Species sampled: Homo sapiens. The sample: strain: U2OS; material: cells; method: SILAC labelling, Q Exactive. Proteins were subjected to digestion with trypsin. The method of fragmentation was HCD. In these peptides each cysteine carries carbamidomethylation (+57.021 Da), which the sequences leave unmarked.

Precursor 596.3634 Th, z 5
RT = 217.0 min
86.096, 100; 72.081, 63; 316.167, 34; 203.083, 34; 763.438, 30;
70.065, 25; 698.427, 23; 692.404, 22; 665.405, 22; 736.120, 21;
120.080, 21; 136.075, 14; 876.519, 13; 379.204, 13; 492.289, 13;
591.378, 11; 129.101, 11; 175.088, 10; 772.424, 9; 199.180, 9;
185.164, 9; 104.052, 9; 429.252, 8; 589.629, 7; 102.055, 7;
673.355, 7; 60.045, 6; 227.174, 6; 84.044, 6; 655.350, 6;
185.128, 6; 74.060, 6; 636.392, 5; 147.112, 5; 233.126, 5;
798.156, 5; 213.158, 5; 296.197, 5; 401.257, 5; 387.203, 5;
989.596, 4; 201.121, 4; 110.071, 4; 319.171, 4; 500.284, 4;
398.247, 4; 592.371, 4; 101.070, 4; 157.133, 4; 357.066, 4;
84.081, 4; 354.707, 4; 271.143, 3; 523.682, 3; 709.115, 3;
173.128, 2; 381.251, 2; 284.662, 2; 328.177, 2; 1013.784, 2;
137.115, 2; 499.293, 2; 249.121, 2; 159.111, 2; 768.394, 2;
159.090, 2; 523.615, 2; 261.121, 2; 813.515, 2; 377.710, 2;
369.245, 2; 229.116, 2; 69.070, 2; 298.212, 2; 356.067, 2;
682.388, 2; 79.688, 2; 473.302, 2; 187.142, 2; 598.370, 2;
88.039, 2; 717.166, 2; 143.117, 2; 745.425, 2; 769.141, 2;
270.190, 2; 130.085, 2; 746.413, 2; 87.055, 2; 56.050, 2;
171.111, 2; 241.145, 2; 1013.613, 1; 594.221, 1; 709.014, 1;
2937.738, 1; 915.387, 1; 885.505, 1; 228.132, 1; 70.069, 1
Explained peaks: 147.112 = y1+; 74.060 = y1++; 473.302 = y5+; 813.515 = y8+; 636.392 = y19+++; 665.405 = y20+++; 698.427 = y21+++; 736.120 = y22+++; 769.141 = y23+++; 798.156 = y24+++; 270.190 = b2+; 398.247 = b3+; 499.293 = b4+; 673.355 = b6+; 772.424 = b7+; 885.505 = b8+; 129.101 = y1-H2O+; 130.085 = y1-NH3+; 241.145 = b4-H2O++; 284.662 = b5-H2O++; 655.350 = b6-H2O+; 328.177 = b6-H2O++; 377.710 = b7-H2O++; 228.132 = internal GLG; 60.045 = imm. S; 72.081 = imm. V; 84.044 = imm. E-H2O; 84.081 = imm. K-NH3; 86.096 = imm. L/I; 87.055 = imm. N; 101.070 = imm. Q; 102.055 = imm. E
Matches:
1. RLQTSSVLVSGLRGLGVEIAKNIILGGVK | very likely
Formula: C132H237N39O38; Precursor mass error: -0.2 ppm; Intensity explained: 44%; Bonds covered: 12 of 28; Source protein: Ubiquitin-like modifier-activating enzyme 1 (UBA1, P22314); Residues: 69-97; Taxon: Homo sapiens; Order not fixed by the main ion series: R1-L2, G11-K21, N22-I24, L25-V28